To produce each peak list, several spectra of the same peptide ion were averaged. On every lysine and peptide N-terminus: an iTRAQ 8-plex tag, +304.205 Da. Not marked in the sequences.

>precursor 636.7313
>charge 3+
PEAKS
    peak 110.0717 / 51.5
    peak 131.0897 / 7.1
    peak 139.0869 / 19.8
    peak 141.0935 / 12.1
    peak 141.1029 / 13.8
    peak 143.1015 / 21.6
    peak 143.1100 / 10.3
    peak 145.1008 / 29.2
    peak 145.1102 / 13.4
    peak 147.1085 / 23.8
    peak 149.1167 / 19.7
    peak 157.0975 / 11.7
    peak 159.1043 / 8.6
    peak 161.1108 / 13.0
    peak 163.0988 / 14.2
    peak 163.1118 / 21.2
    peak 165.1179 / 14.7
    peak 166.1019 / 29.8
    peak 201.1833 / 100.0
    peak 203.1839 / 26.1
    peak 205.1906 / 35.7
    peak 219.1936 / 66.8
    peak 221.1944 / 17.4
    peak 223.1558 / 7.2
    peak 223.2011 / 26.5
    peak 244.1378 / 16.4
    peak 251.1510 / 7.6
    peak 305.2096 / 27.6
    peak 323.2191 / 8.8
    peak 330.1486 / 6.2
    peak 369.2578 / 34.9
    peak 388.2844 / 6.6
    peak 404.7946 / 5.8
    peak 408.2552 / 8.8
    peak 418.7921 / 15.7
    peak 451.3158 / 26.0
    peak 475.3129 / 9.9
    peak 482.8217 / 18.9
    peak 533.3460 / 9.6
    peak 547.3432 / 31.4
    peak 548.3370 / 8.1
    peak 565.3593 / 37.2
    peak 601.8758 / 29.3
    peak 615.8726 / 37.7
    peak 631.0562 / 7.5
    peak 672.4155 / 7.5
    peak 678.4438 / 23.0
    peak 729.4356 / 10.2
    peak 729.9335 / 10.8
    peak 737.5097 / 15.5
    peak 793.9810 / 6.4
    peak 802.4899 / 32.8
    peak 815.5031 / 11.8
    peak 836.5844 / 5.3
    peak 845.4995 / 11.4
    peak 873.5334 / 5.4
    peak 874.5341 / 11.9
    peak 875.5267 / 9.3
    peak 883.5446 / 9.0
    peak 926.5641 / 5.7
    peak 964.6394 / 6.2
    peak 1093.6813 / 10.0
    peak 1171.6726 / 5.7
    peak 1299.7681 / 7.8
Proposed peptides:
1. KVQEHLNK (0.99)
Mods: only the fixed ones
Matched intensity: 35%
Source protein: Potassium binding protein Kbp (kbp, P0ADE6)
Species: Escherichia coli
Residues the ladder does not order: none
What each peak is: 451.3158 is y1 | 565.3593 is y2 | 678.4438 is y3 | 815.5031 is y4 | 408.2552 is y4++ | 1171.6726 is y7 | 737.5097 is b1 | 369.2578 is b1++ | 836.5844 is b2 | 418.7921 is b2++ | 964.6394 is b3 | 482.8217 is b3++ | 1093.6813 is b4 | 547.3432 is b4++ | 615.8726 is b5++ | 672.4155 is b6++ | 729.4356 is b7++ | 548.3370 is y2-NH3 | 631.0562 is precursor-NH3+++ | 110.0717 is imm H | 305.2096 is cleaved tag | 729.9335 is b7++ M+1

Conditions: Origin (species): Escherichia coli. MS/MS fragmentation: HCD.